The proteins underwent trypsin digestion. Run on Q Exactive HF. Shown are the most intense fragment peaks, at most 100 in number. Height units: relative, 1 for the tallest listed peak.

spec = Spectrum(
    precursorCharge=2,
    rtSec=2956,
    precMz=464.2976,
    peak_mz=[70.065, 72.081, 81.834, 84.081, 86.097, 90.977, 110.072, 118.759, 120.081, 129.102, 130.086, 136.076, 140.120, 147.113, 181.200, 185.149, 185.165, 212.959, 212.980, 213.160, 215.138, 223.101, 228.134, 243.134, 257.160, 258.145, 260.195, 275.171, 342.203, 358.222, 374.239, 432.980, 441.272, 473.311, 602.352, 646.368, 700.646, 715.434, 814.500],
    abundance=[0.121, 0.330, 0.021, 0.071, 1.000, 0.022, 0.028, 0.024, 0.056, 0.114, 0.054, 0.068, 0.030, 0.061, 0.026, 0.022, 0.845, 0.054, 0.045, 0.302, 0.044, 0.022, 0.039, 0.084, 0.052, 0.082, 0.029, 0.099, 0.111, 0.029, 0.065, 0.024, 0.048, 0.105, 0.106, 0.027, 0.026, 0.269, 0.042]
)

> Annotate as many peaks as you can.
immonium L/I 86.097
a2 185.165
immonium V 72.081
b2 213.160
y6 715.434
y1-H2O 129.102
VLE internal 342.203
y5 602.352
y4 473.311
y2 275.171
LE internal 243.134
y2-NH3 258.145
immonium K-NH3 84.081
y3 374.239
y1 147.113
y1-NH3 130.086
y2-H2O 257.160
VLEV internal 441.272
LE-CO internal 215.138
y7 814.500
VQ internal 228.134
y6++ 358.222

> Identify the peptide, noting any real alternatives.
LVLEVVQK, 99%

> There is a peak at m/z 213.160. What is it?
The peak at m/z 213.160 comes from b2, that is, the first 2 residues (LV), charge 1+.